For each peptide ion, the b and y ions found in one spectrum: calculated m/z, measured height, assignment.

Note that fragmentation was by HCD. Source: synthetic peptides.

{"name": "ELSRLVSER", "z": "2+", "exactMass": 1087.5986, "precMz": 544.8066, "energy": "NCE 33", "ions": [[175.12, 999, "y1"], [243.13, 80, "b2"], [304.16, 50, "y2"], [380.23, 30, "y6(2+)"], [391.19, 290, "y3"], [423.74, 60, "y7(2+)"], [480.29, 609, "y8(2+)"], [486.27, 120, "b4"], [490.26, 320, "y4"], [599.35, 70, "b5"], [603.35, 380, "y5"], [698.42, 130, "b6"], [785.45, 110, "b7"], [914.49, 400, "b8"]]}

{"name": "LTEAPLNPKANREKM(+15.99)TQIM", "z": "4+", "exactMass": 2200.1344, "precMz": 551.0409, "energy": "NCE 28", "ions": [[150.06, 140, "y1"], [215.14, 440, "b2"], [263.14, 80, "y2"], [344.18, 20, "b3"], [415.22, 30, "b4"], [488.26, 30, "y12(3+)"], [526.27, 40, "y13(3+)"], [563.96, 10, "y14(3+)"], [570.64, 60, "b15(3+)"], [575.32, 60, "b11(2+)"], [596.31, 999, "y15(3+)"], [604.32, 50, "b16(3+)"], [619.99, 639, "y16(3+)"], [625.36, 20, "b6"], [647.01, 30, "b17(3+)"], [663.01, 719, "y17(3+)"], [683.35, 10, "y11(2+)"], [684.70, 20, "b18(3+)"], [696.69, 579, "y18(3+)"], [731.88, 160, "y12(2+)"], [739.40, 10, "b7"], [788.90, 80, "y13(2+)"], [845.44, 50, "y14(2+)"], [855.45, 60, "b15(2+)"], [893.97, 360, "y15(2+)"], [929.49, 160, "y16(2+)"], [970.01, 10, "b17(2+)"]]}

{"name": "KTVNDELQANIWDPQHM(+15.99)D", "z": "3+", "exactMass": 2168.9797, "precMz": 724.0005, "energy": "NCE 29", "ions": [[134.04, 30, "y1"], [230.15, 20, "b2"], [281.08, 80, "y2"], [322.13, 190, "y5(2+)"], [329.22, 40, "b3"], [344.17, 40, "b6(2+)"], [400.71, 70, "b7(2+)"], [418.14, 340, "y3"], [443.26, 10, "b4"], [464.74, 180, "b8(2+)"], [472.68, 50, "y7(2+)"], [500.26, 110, "b9(2+)"], [546.20, 50, "y4"], [557.28, 100, "b10(2+)"], [558.29, 90, "b5"], [613.82, 220, "b11(2+)"], [643.25, 999, "y5"], [687.33, 330, "b6"], [706.86, 50, "b12(2+)"], [758.28, 380, "y6"], [800.41, 310, "b7"], [928.47, 200, "b8"], [944.36, 519, "y7"], [999.51, 180, "b9"], [1057.44, 70, "y8"], [1113.55, 340, "b10"], [1171.48, 40, "y9"], [1226.64, 110, "b11"], [1242.52, 30, "y10"]]}

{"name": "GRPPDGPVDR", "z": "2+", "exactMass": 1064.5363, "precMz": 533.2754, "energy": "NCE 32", "ions": [[175.12, 490, "y1"], [214.13, 579, "b2"], [290.15, 20, "y2"], [339.17, 30, "b7(2+)"], [378.19, 40, "y7(2+)"], [388.71, 20, "b8(2+)"], [426.71, 559, "y8(2+)"], [486.27, 20, "y4"], [523.26, 839, "b5"], [543.29, 999, "y5"], [580.28, 60, "b6"], [658.32, 60, "y6"], [755.37, 80, "y7"], [776.40, 70, "b8"], [852.42, 809, "y8"], [891.43, 380, "b9"]]}

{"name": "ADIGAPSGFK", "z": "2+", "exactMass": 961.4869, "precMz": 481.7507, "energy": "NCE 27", "ions": [[147.11, 10, "y1"], [187.07, 130, "b2"], [268.15, 10, "y5(2+)"], [294.18, 10, "y2"], [300.16, 40, "b3"], [351.20, 20, "y3"], [357.18, 40, "b4"], [388.72, 170, "y8(2+)"], [428.21, 40, "b5"], [438.23, 10, "y4"], [535.29, 390, "y5"], [606.32, 150, "y6"], [663.35, 999, "y7"], [776.43, 210, "y8"], [891.46, 40, "y9"]]}

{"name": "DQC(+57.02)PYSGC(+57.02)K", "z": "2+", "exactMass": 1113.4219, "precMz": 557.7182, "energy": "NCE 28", "ions": [[147.11, 20, "y1"], [244.09, 490, "b2"], [307.14, 20, "y2"], [356.16, 40, "y6(2+)"], [364.16, 60, "y3"], [404.12, 290, "b3"], [436.18, 220, "y7(2+)"], [451.20, 110, "y4"], [500.20, 10, "y8(2+)"], [614.26, 60, "y5"], [711.31, 999, "y6"], [871.34, 569, "y7"]]}

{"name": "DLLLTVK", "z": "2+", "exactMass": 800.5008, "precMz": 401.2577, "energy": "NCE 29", "ions": [[147.11, 240, "y1"], [229.12, 333, "b2"], [246.18, 240, "y2"], [342.20, 37, "b3"], [347.23, 370, "y3"], [460.31, 444, "y4"], [573.40, 999, "y5"], [686.48, 74, "y6"]]}

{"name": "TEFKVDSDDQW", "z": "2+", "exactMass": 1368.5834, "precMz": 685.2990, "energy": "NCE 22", "ions": [[205.10, 819, "y1"], [231.10, 609, "b2"], [333.16, 160, "y2"], [378.17, 110, "b3"], [448.18, 40, "y3"], [506.26, 80, "b4"], [519.22, 170, "b9(2+)"], [563.21, 30, "y4"], [570.25, 40, "y9(2+)"], [583.25, 300, "b10(2+)"], [605.33, 190, "b5"], [650.24, 100, "y5"], [720.36, 260, "b6"], [765.27, 60, "y6"], [864.34, 60, "y7"], [922.42, 170, "b8"], [992.43, 100, "y8"], [1037.44, 450, "b9"], [1139.50, 390, "y9"], [1165.50, 999, "b10"]]}

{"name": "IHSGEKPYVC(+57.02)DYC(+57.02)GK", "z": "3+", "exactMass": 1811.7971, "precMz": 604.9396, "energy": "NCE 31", "ions": [[147.11, 45, "y1"], [204.13, 101, "y2"], [251.15, 729, "b2"], [338.18, 79, "b3"], [364.16, 135, "y3"], [401.65, 22, "y6(2+)"], [451.18, 11, "y7(2+)"], [456.73, 22, "b8(2+)"], [506.27, 22, "b9(2+)"], [524.25, 45, "b5"], [527.23, 180, "y4"], [581.24, 135, "y9(2+)"], [586.28, 11, "b10(2+)"], [642.26, 101, "y5"], [643.80, 34, "b11(2+)"], [645.29, 123, "y10(2+)"], [652.34, 34, "b6"], [738.32, 123, "y12(2+)"], [781.83, 999, "y13(2+)"], [802.29, 326, "y6"], [850.36, 67, "y14(2+)"], [901.35, 168, "y7"], [1064.42, 79, "y8"], [1161.47, 438, "y9"]]}

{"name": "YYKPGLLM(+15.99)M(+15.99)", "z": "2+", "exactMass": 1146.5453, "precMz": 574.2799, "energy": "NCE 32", "ions": [[166.05, 979, "y1"], [313.09, 749, "y2"], [327.13, 210, "b2"], [411.22, 20, "y7(2+)"], [418.24, 30, "b7(2+)"], [426.17, 210, "y3"], [455.23, 50, "b3"], [491.76, 20, "b8(2+)"], [539.26, 30, "y4"], [552.28, 20, "b4"], [596.28, 40, "y5"], [609.30, 20, "b5"], [693.33, 999, "y6"], [722.39, 200, "b6"], [821.43, 679, "y7"], [835.47, 220, "b7"], [982.51, 90, "b8"], [984.49, 200, "y8"]]}

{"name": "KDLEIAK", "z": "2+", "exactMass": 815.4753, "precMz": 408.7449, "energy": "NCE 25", "ions": [[147.11, 380, "y1"], [218.15, 210, "y2"], [244.13, 70, "b2"], [331.23, 140, "y3"], [357.21, 40, "b3"], [460.28, 60, "y4"], [486.26, 70, "b4"], [573.36, 290, "y5"], [599.34, 110, "b5"], [670.38, 140, "b6"], [688.39, 999, "y6"]]}

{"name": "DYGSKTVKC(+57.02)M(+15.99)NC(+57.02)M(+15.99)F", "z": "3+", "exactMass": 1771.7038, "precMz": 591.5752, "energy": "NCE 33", "ions": [[166.09, 999, "y1"], [279.10, 448, "b2"], [313.12, 172, "y2"], [336.12, 172, "b3"], [423.15, 69, "b4"], [473.15, 34, "y3"], [520.25, 310, "b9(2+)"], [551.25, 103, "b5"], [593.77, 103, "b10(2+)"], [650.79, 276, "b11(2+)"], [652.29, 138, "b6"], [730.80, 138, "b12(2+)"], [747.81, 103, "y12(2+)"], [751.36, 172, "b7"], [804.32, 34, "b13(2+)"]]}

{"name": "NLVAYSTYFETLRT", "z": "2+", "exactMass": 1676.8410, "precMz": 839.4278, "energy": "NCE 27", "ions": [[228.13, 969, "b2"], [276.17, 80, "y2"], [327.20, 999, "b3"], [389.25, 50, "y3"], [398.24, 340, "b4"], [490.30, 110, "y4"], [561.30, 70, "b5"], [619.34, 90, "y5"], [648.34, 30, "b6"], [749.38, 10, "b7"], [766.41, 190, "y6"], [929.47, 160, "y7"], [1030.52, 190, "y8"], [1117.55, 500, "y9"], [1280.62, 490, "y10"], [1351.65, 799, "y11"], [1450.72, 270, "y12"]]}

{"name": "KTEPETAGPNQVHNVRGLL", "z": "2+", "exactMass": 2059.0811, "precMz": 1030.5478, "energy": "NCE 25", "ions": [[359.19, 160, "b3"], [458.31, 140, "y4"], [557.38, 70, "y5"], [585.29, 80, "b5"], [671.42, 150, "y6"], [686.34, 80, "b6"], [738.41, 30, "y14(2+)"], [757.37, 230, "b7"], [808.48, 210, "y7"], [814.39, 80, "b8"], [851.46, 999, "y16(2+)"], [879.95, 180, "b16(2+)"], [915.98, 220, "y17(2+)"], [965.00, 430, "b18(2+)"], [966.50, 490, "y18(2+)"], [1025.49, 40, "b10"], [1035.61, 30, "y9"], [1153.55, 30, "b11"], [1246.70, 100, "y11"], [1252.62, 80, "b12"], [1303.72, 220, "y12"], [1374.76, 70, "y13"]]}